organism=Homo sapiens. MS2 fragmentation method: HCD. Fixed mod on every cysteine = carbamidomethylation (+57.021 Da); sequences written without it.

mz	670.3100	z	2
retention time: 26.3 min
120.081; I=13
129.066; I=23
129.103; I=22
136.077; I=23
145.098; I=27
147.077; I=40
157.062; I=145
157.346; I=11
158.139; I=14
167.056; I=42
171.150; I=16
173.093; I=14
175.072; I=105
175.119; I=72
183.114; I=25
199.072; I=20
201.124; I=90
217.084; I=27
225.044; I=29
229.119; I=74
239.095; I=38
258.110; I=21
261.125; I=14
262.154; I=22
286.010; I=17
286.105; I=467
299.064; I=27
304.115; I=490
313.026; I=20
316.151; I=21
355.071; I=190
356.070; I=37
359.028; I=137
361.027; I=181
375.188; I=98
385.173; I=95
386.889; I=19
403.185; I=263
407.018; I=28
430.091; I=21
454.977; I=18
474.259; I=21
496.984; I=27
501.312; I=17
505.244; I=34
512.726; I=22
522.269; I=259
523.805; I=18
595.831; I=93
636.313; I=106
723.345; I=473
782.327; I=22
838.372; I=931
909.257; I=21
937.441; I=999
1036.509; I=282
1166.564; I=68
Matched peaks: 136.077 immonium Y; 147.077 a2+; 157.062 b2-H2O+; 175.072 b2+; 175.119 y1+; 199.072 internal SE-H2O; 201.124 internal EV-CO; 217.084 internal SE; 229.119 internal EV; 261.125 internal PY; 262.154 y2+; 286.105 b3-H2O+; 304.115 b3+; 316.151 internal SEV; 375.188 a4+; 385.173 b4-H2O+; 403.185 b4+; 505.244 y4-NH3+; 522.269 y4+; 636.313 y5+; 723.345 y6+; 838.372 y7+; 937.441 y8+; 1036.509 y9+
Leading candidate: SSEVVDSNPYSR
Conf.: secure
Elemental formula: C55H86N16O23 | Calculated monoisotopic mass: 1338.6052 Da | Mass error: +0.2 ppm | Cleavages seen: 9 of 11 | Source protein: Ubiquitin-like modifier-activating enzyme 5 (UBA5, Q9GZZ9) | Position in protein: 44-55 | Taxon: Homo sapiens | Order taken from the database: P9-Y10